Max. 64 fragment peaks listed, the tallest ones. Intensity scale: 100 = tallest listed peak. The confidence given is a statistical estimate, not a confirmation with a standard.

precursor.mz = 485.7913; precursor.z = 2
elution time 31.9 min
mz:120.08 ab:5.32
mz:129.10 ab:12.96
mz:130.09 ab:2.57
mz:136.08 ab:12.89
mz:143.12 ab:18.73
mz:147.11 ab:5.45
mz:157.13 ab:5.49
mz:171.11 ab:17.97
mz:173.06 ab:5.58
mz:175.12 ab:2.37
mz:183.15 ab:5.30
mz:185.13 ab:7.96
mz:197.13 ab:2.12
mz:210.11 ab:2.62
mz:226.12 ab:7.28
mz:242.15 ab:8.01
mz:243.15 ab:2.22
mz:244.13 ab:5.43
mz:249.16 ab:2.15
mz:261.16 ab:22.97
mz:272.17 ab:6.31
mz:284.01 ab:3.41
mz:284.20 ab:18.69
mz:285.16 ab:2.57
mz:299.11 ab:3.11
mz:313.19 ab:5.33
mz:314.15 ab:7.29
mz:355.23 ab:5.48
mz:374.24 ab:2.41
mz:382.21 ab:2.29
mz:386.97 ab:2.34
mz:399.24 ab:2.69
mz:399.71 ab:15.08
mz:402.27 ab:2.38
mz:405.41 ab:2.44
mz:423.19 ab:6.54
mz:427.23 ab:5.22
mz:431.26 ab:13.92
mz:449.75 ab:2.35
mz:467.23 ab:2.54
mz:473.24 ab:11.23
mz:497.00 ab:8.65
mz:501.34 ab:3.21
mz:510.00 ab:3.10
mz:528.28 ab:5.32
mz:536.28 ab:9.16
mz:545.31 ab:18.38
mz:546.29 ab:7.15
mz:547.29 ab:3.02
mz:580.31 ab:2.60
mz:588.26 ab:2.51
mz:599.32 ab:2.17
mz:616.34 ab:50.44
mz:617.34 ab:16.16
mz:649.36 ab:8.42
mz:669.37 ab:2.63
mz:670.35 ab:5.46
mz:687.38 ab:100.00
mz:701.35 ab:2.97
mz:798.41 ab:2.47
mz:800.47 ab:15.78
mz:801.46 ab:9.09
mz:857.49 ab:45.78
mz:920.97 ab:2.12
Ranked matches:
#1 LGIAANGINK, probability 0.99
Modified residues: none; Molecular formula: C42H75N13O13; Calculated mass: 969.5607 Da; Error: +7.5 ppm; Bond coverage: 9 of 9; Residues whose order the peaks leave open: none
What each peak is:
* 147.11 = y(1)
* 261.16 = y(2)
* 374.24 = y(3)
* 431.26 = y(4)
* 545.31 = y(5)
* 616.34 = y(6)
* 687.38 = y(7)
* 800.47 = y(8)
* 857.49 = y(9)
* 171.11 = b(2)
* 284.20 = b(3)
* 355.23 = b(4)
* 129.10 = y(1)-H2O
* 130.09 = y(1)-NH3
* 243.15 = y(2)-H2O
* 244.13 = y(2)-NH3
* 528.28 = y(5)-NH3
* 599.32 = y(6)-NH3
* 670.35 = y(7)-NH3
* 580.31 = b(7)-NH3
* 143.12 = a(2)
* 157.13 = int IA-CO
* 185.13 = int IA
* 242.15 = int GIA
* 285.16 = int NGI
* 313.19 = int GIAA
* 314.15 = int AANG

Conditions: Sample source (organism): Homo sapiens. Peptide fragmentation: HCD.